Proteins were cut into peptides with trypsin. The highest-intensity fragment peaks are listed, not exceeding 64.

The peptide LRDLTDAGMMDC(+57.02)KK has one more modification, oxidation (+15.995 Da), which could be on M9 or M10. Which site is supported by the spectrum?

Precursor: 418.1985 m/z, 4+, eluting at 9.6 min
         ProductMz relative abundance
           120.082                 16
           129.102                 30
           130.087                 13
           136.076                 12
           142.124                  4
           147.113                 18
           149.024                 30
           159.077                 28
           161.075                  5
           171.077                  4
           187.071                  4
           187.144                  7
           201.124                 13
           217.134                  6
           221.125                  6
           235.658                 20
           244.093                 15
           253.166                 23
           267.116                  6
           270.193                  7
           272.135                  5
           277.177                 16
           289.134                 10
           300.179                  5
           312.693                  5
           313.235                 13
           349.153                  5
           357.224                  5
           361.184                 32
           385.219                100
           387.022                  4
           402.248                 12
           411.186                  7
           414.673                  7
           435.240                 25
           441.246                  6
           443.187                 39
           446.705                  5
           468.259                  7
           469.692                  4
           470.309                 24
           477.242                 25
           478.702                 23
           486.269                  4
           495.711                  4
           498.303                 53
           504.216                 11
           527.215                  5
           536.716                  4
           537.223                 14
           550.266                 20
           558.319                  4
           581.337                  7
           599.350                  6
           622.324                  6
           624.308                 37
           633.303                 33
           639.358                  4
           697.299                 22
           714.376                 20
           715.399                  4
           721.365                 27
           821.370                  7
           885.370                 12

The signal assigned to y(5)^2 at 349.153 and y(5) at 697.299 is compatible with M10 and not with M9. Modification site M10, peptide LRDLTDAGMM(+15.99)DC(+57.02)KK.

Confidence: near certain, 98%
What each peak is:
| m/z | ion |
|---|---|
| 129.102 | y(1)-18 |
| 130.087 | y(1)-17 |
| 147.113 | y(1) |
| 159.077 | int. DA-28 |
| 187.071 | int. DA |
| 244.093 | int. DAG |
| 253.166 | b(2)-17 |
| 270.193 | b(2) |
| 272.135 | int. RD |
| 289.134 | int. C(+57.02)K |
| 300.179 | b(5)^2 |
| 349.153 | y(5)^2 |
| 357.224 | a(3) |
| 385.219 | b(3) |
| 411.186 | y(7)-64^2 |
| 414.673 | y(6)^2 |
| 435.240 | y(3) |
| 443.187 | y(7)^2 |
| 446.705 | y(8)-64^2 |
| 469.692 | y(8)-18^2 |
| 470.309 | a(4) |
| 478.702 | y(8)^2 |
| 486.269 | int. RDLT |
| 498.303 | b(4) |
| 527.215 | y(9)-18^2 |
| 550.266 | y(4) |
| 581.337 | b(5)-18 |
| 599.350 | b(5) |
| 633.303 | y(5)-64 |
| 697.299 | y(5) |
| 714.376 | b(6) |
| 885.370 | y(7) |